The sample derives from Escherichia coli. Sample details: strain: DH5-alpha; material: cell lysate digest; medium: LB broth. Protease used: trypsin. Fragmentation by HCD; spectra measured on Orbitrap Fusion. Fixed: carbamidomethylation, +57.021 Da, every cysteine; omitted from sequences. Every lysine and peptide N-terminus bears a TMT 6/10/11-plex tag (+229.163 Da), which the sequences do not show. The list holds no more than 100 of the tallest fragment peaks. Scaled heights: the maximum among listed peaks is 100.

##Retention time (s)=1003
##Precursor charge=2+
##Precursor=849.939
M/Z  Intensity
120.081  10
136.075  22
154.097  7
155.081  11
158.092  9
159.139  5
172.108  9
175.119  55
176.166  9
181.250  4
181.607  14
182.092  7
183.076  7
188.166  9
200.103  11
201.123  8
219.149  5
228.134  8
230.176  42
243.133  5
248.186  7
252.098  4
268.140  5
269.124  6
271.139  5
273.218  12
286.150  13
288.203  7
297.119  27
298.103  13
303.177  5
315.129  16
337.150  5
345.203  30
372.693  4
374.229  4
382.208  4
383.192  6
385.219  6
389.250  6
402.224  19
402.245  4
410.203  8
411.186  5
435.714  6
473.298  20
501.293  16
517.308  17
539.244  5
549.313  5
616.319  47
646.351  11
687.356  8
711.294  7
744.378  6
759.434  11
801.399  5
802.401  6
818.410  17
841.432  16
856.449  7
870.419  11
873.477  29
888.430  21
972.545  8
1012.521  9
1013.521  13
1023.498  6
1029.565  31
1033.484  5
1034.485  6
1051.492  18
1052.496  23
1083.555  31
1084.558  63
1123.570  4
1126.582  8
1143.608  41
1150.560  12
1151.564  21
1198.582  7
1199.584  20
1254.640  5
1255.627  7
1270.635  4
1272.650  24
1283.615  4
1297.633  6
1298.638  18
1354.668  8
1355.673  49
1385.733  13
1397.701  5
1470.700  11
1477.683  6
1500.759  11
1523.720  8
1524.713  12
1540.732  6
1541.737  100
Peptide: DGVDAGGSYVFVQR (confidence 0.99)
PTMs: only the fixed ones
Intensity explained: 33%
Bonds covered: 13 of 13
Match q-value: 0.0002
Precursor neutral mass: 1697.863 Da
Matched peaks: F immonium (120.081) | Y immonium (136.075) | y1-NH3 (158.092) | y1 (175.119) | y2-NH3 (286.150) | y2 (303.177) | b1 (345.203) | a2 (374.229) | y3-NH3 (385.219) | b2 (402.224) | y3 (402.245) | a3 (473.298) | b3 (501.293) | y4 (549.313) | b4 (616.319) | b5 (687.356) | b6 (744.378) | b7 (801.399) | prec-NH3^2 (841.432) | b8-H2O (870.419) | b8 (888.430) | y9 (1012.521) | a9 (1023.498) | b9-H2O (1033.484) | b9 (1051.492) | b9 13C (1052.496) | y10 (1083.555) | b10 (1150.560) | y11 (1198.582) | b11 (1297.633) | y13 (1354.668)